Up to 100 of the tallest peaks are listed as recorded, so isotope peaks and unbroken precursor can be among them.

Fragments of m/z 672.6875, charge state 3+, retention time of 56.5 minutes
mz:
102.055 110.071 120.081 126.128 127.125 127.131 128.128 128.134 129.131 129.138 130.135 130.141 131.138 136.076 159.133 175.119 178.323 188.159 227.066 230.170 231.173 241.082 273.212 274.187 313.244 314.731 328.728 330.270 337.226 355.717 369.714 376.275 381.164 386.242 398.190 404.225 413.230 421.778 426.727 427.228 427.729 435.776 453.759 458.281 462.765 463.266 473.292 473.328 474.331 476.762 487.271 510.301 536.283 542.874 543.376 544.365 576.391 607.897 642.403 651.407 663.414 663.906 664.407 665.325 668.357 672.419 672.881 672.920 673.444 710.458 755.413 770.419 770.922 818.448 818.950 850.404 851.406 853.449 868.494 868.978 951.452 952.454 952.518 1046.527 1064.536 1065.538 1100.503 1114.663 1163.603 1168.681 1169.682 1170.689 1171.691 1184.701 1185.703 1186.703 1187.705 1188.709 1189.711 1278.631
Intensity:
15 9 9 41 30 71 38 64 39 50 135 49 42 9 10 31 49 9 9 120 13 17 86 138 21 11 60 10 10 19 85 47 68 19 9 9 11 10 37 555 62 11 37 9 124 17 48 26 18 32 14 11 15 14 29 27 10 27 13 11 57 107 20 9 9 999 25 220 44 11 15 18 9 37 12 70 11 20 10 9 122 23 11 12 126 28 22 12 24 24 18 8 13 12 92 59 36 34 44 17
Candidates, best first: {"[+229.1629]-C[+47.9847]K[+229.1629]DVLTGQEFDVR": "very likely"}
Modified residues: a TMT 6/10/11-plex tag on the N-terminus, trioxidation on C1 and a TMT 6/10/11-plex tag on K2
Elemental formula: C80[13C]8H144N20[15N]2O29S
Calculated monoisotopic mass: 2015.0399 Da
Precursor error: +0.4 ppm
Share of listed intensity explained: 45%
Backbone bonds with an ion: 10 of 12
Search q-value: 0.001
Protein's organism: Mus musculus
Precursor neutral mass: 2015.041 Da
Explained peaks:
Imm-E	102.055
Imm-F	120.081
tag reporter	126.128
tag reporter	127.125
tag reporter	127.131
tag reporter	128.128
tag reporter	128.134
tag reporter	129.131
tag reporter	129.138
tag reporter	130.135
tag reporter	130.141
tag reporter	131.138
y1+	175.119
intact tag	230.170
intact tag 13C	231.173
y2+	274.187
b2++	369.714
b1+	381.164
b3++	427.228
b3++ 13C	427.729
internal K[+229.1629]D	473.292
b4++	476.762
y4+	536.283
y5+	665.325
y12++	818.448
y12++ 13C	818.950
y7+	850.404
y7+ 13C	851.406
b3+	853.449
y8+	951.452
y8+ 13C	952.454
b4+	952.518
y9-H2O+	1046.527
y9+	1064.536
y9+ 13C	1065.538
y10+	1163.603
y11+	1278.631

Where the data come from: Sampled organism(s): Mus musculus. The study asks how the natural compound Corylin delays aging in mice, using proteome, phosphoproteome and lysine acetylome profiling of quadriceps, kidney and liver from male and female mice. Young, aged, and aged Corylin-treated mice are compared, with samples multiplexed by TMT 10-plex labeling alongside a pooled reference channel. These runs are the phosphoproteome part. Recorded for this sample: strain: C57BL/6J; material: quadriceps muscle; extract: TiO2 phosphopeptide enrichment (acetyl-lysine flow-through); sex: female; mixed groups: young, aged, aged + Corylin, pooled reference. The sample was digested using trypsin. Instrument = Orbitrap Fusion Lumos.